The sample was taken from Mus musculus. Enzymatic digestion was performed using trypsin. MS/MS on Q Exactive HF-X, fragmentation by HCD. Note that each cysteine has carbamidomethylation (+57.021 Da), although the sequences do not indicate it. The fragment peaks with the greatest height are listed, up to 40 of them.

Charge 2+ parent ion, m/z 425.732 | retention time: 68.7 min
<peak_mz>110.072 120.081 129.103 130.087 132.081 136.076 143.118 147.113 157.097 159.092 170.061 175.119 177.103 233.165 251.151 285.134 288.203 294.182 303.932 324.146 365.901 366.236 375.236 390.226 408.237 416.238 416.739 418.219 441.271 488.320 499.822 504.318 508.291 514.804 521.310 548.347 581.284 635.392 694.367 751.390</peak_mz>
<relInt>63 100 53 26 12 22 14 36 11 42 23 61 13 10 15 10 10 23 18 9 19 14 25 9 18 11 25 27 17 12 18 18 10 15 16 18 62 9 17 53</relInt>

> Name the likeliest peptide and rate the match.
VGIYGWR (confidence 99%)

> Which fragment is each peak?
a2 = 129.103; Imm-Y = 136.076; b2 = 157.097; Imm-W = 159.092; y1 = 175.119; y3 = 418.219; y4 = 581.284; y5 = 694.367; y6 = 751.390

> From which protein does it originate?
Delta-sarcoglycan (Sgcd, P82347), residues 24 to 30 (other genes whose proteins hold it: 2).

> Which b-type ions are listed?
b2.